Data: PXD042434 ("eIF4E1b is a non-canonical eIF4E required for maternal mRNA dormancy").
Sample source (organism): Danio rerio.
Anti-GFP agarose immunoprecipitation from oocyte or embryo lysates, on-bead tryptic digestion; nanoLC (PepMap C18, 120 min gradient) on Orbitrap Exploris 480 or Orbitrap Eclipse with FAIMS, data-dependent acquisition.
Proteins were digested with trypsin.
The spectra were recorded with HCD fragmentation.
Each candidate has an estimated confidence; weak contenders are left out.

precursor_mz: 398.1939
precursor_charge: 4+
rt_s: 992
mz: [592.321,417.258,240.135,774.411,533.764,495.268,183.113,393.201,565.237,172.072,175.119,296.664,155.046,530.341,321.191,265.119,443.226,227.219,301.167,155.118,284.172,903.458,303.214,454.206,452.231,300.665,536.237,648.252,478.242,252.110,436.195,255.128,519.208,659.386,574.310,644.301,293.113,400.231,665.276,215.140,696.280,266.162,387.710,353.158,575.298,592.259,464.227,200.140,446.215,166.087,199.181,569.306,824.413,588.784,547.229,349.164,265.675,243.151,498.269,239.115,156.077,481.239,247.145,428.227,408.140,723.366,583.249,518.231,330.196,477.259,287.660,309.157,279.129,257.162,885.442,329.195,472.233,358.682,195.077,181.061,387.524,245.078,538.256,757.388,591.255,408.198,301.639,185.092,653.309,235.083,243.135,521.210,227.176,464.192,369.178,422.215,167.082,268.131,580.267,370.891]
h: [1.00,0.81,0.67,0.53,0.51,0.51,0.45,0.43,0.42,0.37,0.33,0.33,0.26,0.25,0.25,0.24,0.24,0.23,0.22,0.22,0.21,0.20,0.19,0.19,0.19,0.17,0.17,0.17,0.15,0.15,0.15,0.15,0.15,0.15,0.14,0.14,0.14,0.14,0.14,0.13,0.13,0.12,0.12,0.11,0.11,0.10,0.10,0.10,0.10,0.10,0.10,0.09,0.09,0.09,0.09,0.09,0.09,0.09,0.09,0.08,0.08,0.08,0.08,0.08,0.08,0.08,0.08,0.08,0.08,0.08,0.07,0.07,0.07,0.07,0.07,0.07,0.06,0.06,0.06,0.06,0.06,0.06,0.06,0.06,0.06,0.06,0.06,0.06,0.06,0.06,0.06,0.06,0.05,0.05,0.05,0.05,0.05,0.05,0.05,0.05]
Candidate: GNIETNHTMPPNHK, probability 99%
Formula: C66H104N22O22S
Matched intensity: 28%
Cleavages seen: 10 of 13
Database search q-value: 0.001
Protein match: Isocitrate dehydrogenase [NAD] subunit, mitochondrial (idh3g, F1QZA4)
Organism: Danio rerio
Observed mass: 1588.746 Da
Residues whose order the peaks leave open: G1-N2, P11-N12, H13-K14
Identified fragments:
592.321  y5
495.268  y4
172.072  b2
296.664  y5²⁺
155.046  b2-NH3
284.172  y2
454.206  int. TNHT
478.242  y4-NH3
644.301  y11-H2O²⁺
266.162  y2-H2O
353.158  int. TNH
575.298  y5-NH3
446.215  int. PPNH
824.413  y7
588.784  y10²⁺
349.164  int. PNH
481.239  y8²⁺
723.366  y6
477.259  y4-H2O
309.157  int. PPN
257.162  a3
472.233  y8-H2O²⁺
538.256  y9²⁺
653.309  y11²⁺
268.131  b3-NH3
580.267  y10-NH3²⁺
Likely also present: KYEDEINKR, 3+, precursor 398.88. Ions: y1 175.119, y2 303.214, y3 417.258, y4 530.341, b4 536.237, y5 659.386, b5 665.276, y6 774.411, y7 903.458